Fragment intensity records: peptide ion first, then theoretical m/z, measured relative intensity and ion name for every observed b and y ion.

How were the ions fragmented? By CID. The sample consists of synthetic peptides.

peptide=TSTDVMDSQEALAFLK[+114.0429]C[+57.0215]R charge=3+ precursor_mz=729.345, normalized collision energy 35
335.150	6	y2
345.689	2	y4 2+
405.162	4	b4
419.224	4	y5 2+
454.742	3	y6 2+
504.230	9	b5
511.284	3	y7 2+
546.803	2	y8 2+
577.287	15	y3
611.324	2	y9 2+
635.271	4	b6
675.353	5	y10 2+
690.372	11	y4
718.869	6	y11 2+
750.297	2	b7
776.383	33	y12 2+
837.440	16	y5
841.903	100	y13 2+
891.437	32	y14 2+
908.477	10	y6
926.443	2	b16 2+
948.951	14	y15 2+
999.475	29	y16 2+
1006.459	2	b17 2+
1021.561	3	y7
1042.991	5	y17 2+
1092.598	1	y8
1094.431	1	b10
1165.468	2	b11
1349.699	1	y10

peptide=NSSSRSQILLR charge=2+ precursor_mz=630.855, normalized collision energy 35
202.082	8	b2
288.203	15	y2
289.114	3	b3
310.143	4	b6 2+
365.235	4	y6 2+
374.173	2	b7 2+
376.146	1	b4
401.287	32	y3
430.715	5	b8 2+
443.285	7	y7 2+
487.257	23	b9 2+
514.371	28	y4
530.317	12	y9 2+
532.247	19	b5
543.799	5	b10 2+
573.833	21	y10 2+
619.279	7	b6
642.430	20	y5
729.462	79	y6
747.338	20	b7
860.422	55	b8
885.563	2	y7
972.595	2	y8
973.506	71	b9
1059.627	13	y9
1086.590	100	b10

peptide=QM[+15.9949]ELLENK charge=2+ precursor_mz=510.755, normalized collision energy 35
147.113	3	y1
252.145	5	y4 2+
261.156	43	y2
276.101	10	b2
373.208	10	y6 2+
390.198	80	y3
405.144	50	b3
446.726	3	y7 2+
503.282	100	y4
518.228	21	b4
616.366	60	y5
631.312	21	b5
745.409	25	y6
760.355	12	b6
874.398	14	b7
892.444	5	y7

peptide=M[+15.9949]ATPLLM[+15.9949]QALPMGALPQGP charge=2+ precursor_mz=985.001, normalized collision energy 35
398.203	15	y4
511.287	4	y5
639.346	2	y7
643.348	2	b6
770.387	1	y8
790.384	3	b7
867.439	100	y9
918.442	4	b8
1051.560	2	y11
1102.563	88	b10
1179.619	2	y12
1326.654	3	y13
1330.657	4	b12
1439.739	2	y14
1458.715	4	b14
1571.799	22	b15
1649.875	3	y16

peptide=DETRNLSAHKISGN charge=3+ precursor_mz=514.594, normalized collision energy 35
190.082	3	y2
245.077	9	b2
259.650	3	y5 2+
277.114	6	y3
308.638	4	b5 2+
328.180	49	y6 2+
346.124	1	b3
363.698	18	y7 2+
365.180	16	b6 2+
390.198	16	y4
407.214	15	y8 2+
408.696	15	b7 2+
444.215	15	b8 2+
463.756	10	y9 2+
502.226	100	b4
520.778	1	y10 2+
576.791	28	b10 2+
598.828	9	y11 2+
616.269	31	b5
633.333	37	b11 2+
649.352	25	y12 2+
655.352	38	y6
676.849	37	b12 2+
705.360	75	b13 2+
726.389	25	y7
729.353	21	b6
813.421	19	y8
816.385	13	b7
887.422	28	b8
1024.481	3	b9

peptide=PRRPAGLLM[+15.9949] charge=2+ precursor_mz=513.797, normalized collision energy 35
166.053	13	y1
254.161	11	b2
279.137	9	y2
318.190	4	b6 2+
374.732	18	b7 2+
410.262	22	b3
431.275	100	b8 2+
449.243	11	y4
465.271	7	y8 2+
507.315	4	b4
617.333	16	y6
635.374	2	b6
748.458	4	b7
773.434	7	y7
861.542	11	b8

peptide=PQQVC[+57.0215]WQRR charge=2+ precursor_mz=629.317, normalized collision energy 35
226.119	66	b2
331.220	5	y2
354.177	82	b3
403.198	3	y5 2+
452.732	5	y6 2+
453.246	38	b4
459.279	5	y3
516.761	36	y7 2+
542.261	26	b8 2+
580.791	47	y8 2+
613.276	45	b5
645.358	10	y4
799.356	10	b6
805.389	18	y5
904.457	8	y6
927.414	10	b7
1032.516	8	y7
1083.515	100	b8

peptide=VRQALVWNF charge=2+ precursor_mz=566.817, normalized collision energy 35
166.086	3	y1
256.177	3	b2
280.129	23	y2
284.682	1	b5 2+
384.235	2	b3
427.256	8	b7 2+
455.272	9	b4
466.208	70	y3
484.277	69	b8 2+
667.425	100	b6
678.361	3	y5
853.504	39	b7
877.457	2	y7
967.547	7	b8

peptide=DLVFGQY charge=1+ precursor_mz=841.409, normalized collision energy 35
310.140	8	y2
328.187	20	b3
367.161	6	y3
475.255	20	b4
514.230	72	y4
532.277	13	b5
613.298	27	y5
660.335	100	b6

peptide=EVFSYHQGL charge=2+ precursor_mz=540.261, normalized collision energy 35
189.123	4	y2
229.118	15	b2
317.182	8	y3
352.672	4	y6 2+
376.187	6	b3
426.206	100	y7 2+
446.203	8	b7 2+
454.241	59	y4
463.219	4	b4
474.714	40	b8 2+
475.740	12	y8 2+
617.304	61	y5
704.336	92	y6
763.341	5	b6
851.405	57	y7
891.400	2	b7
948.421	3	b8